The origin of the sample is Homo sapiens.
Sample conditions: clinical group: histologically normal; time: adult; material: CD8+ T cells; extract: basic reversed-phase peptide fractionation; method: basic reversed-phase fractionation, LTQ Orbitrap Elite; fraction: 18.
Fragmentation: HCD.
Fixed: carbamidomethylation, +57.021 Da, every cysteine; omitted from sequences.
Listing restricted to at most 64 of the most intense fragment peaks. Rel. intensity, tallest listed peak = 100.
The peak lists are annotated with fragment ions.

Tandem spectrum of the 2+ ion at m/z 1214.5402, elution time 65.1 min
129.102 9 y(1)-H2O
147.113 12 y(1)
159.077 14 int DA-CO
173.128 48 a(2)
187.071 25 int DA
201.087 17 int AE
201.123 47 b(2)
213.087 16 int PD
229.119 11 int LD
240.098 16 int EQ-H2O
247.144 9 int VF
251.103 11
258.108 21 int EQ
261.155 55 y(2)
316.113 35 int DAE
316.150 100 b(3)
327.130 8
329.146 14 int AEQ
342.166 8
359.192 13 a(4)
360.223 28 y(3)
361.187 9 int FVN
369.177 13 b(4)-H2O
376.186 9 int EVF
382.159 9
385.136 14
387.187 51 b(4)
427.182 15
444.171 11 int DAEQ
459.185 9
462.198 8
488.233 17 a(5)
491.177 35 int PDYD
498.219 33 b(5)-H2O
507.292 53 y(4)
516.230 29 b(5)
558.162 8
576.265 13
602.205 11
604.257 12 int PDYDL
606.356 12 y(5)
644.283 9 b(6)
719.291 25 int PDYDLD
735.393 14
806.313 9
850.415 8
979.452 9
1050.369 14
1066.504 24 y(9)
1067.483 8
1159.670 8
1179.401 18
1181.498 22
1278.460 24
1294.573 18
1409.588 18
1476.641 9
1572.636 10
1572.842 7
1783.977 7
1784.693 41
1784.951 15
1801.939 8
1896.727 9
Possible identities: {"SLDAEQPDYDLDSEDEVFVNK": 0.99}
Modified residues: none
Formula: C104H154N24O43
Precursor mass error: +2.3 ppm
Bonds covered: 11 of 20
Protein: Enhancer of polycomb homolog 1 (EPC1, Q9H2F5)
Protein's organism: Homo sapiens
Order taken from the database: S1-L2, P7-D12, S13-E16